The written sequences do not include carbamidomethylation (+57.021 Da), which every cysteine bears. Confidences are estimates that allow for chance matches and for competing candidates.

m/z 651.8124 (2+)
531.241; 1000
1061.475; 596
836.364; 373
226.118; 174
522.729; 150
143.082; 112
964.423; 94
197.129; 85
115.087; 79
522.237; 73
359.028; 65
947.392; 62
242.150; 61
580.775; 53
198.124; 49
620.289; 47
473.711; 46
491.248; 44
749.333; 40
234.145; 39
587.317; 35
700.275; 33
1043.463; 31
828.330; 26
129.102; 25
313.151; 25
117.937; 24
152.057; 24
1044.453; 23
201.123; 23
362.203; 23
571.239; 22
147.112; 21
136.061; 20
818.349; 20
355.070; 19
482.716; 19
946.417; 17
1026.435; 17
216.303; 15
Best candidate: AAVPQSEEEQSK 99%
Monoisotopic mass: 1301.6099 Da
Explained intensity: 93%
Bond coverage: 10 of 11
Source protein: Alpha-xylosidase (PBR_1772, D8DW61)
Peak assignments:
* 147.112 = y1
* 234.145 = y2
* 362.203 = y3
* 491.248 = y4
* 620.289 = y5
* 749.333 = y6
* 836.364 = y7
* 964.423 = y8
* 482.716 = y8²⁺
* 1061.475 = y9
* 531.241 = y9²⁺
* 580.775 = y10²⁺
* 143.082 = b2
* 242.150 = b3
* 129.102 = y1-H2O
* 818.349 = y7-H2O
* 946.417 = y8-H2O
* 947.392 = y8-NH3
* 473.711 = y8-H2O²⁺
* 1043.463 = y9-H2O
* 1044.453 = y9-NH3
* 522.237 = y9-H2O²⁺
* 522.729 = y9-NH3²⁺
* 115.087 = a2
* 197.129 = int VP
* 198.124 = int PQ-CO
* 226.118 = int PQ
* 313.151 = int PQS
* 571.239 = int PQSEE
* 700.275 = int PQSEEE

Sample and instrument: Organism: Segatella baroniae B14. Proteolysis: trypsin. Acquired on Q Exactive HF with HCD.